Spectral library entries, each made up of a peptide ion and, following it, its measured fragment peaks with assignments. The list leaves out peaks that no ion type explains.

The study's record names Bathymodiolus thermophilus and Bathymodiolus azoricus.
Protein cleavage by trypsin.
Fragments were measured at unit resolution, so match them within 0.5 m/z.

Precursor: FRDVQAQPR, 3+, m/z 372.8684
175.22(2) <y1>
236.27(7) <y4^2>
272.28(59) <y2>
300.33(9) <y5^2>
314.95(13) <b5-H2O^2>
323.90(100) <b5^2>
359.44(39) <b6^2>
400.40(33) <y3>
419.33(5) <b3>
423.41(50) <b7^2>
471.34(67) <y4>
472.34(15) <y4 13C>
518.31(13) <b4>
519.36(4) <b4 13C>
599.40(4) <y5>
646.37(11) <b5>
647.37(4) <b5 13C>
717.38(2) <b6>
Estimated confidence: very strong

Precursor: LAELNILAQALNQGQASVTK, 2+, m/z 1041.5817
434.41(23) <y4>
505.34(13) <y5>
637.39(14) <b6-NH3>
654.41(18) <b6>
690.51(58) <y7>
691.46(13) <y7 13C>
750.48(19) <b7-NH3>
767.61(19) <b7>
801.50(12) <y8-NH3>
818.60(31) <y8>
819.51(11) <y8 13C>
821.59(17) <b8-NH3>
838.64(22) <b8>
915.56(18) <y9-NH3>
932.55(100) <y9>
933.61(24) <y9 13C>
949.70(22) <b9-NH3 or y18^2>
966.62(41) <b9>
967.66(16) <b9 13C>
1020.70(28) <b10-NH3>
1116.66(97) <y11>
1117.61(22) <y11 13C>
1133.74(17) <b11-NH3>
1150.68(52) <b11>
1151.85(17) <b11 13C>
1227.66(18) <y12-NH3>
1244.66(70) <y12>
1245.68(19) <y12 13C>
1264.90(18) <b12>
1298.77(13) <y13-NH3>
1315.78(80) <y13>
1316.73(35) <y13 13C>
1392.93(38) <b13>
1393.82(13) <b13 13C>
1411.78(13) <y14-NH3>
1428.81(74) <y14>
1429.83(32) <y14 13C>
1542.07(11) <y15>
1649.03(34) <b16>
1650.01(17) <b16 13C>
1736.01(16) <b17>
1818.16(13) <b18-NH3>
1835.14(19) <b18>
Estimated confidence: very strong

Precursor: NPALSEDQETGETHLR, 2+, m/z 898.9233
266.18(6) <b3-NH3>
283.08(12) <b3>
288.27(6) <y2>
396.27(20) <b4>
425.33(13) <y3>
465.39(8) <b5-H2O>
483.32(8) <b5>
526.37(42) <y4>
527.42(11) <y4 13C>
612.42(8) <b6>
655.41(8) <y5>
692.39(6) <y12-H2O^2>
701.38(8) <y12^2>
712.39(39) <y6>
713.51(8) <y6 13C>
727.37(31) <b7>
758.00(27) <y13^2>
784.42(7) <y14-H2O^2>
793.59(40) <y14^2>
813.47(63) <y7>
814.43(16) <y7 13C>
833.14(27) <y15-H2O^2>
842.12(86) <y15^2>
855.38(14) <b8>
890.11(100) <p-H2O^2>
942.59(30) <y8>
943.51(8) <y8 13C>
984.39(13) <b9>
1053.45(19) <y9-NH3>
1067.53(6) <b10-H2O>
1070.52(83) <y9>
1071.53(38) <y9 13C>
1085.56(12) <b10>
1142.52(7) <b11>
1185.59(49) <y10>
1186.53(18) <y10 13C>
1271.50(12) <b12>
1272.63(8) <b12 13C>
1314.56(34) <y11>
1315.61(16) <y11 13C>
1383.66(10) <y12-H2O>
1384.68(12) <y12-NH3>
1401.65(98) <y12>
1402.58(60) <y12 13C>
1509.54(8) <b14>
1514.77(39) <y13>
1515.70(27) <y13 13C>
1585.84(6) <y14>
1586.85(8) <y14 13C>
1622.66(21) <b15>
1623.80(18) <b15 13C>
Estimated confidence: very strong

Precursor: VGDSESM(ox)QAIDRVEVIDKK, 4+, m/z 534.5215
275.34(7) <y2>
461.55(10) <b9^2>
503.36(5) <y4>
550.15(13) <y14^3>
551.44(9) <y9^2>
602.50(5) <y5>
608.14(53) <y10^2>
622.15(13) <y16^3>
643.58(25) <y11^2>
660.56(54) <y17^3>
679.67(100) <y18^3>
707.66(19) <y12^2>
731.56(4) <y6>
931.17(14) <b17^2>
Estimated confidence: very strong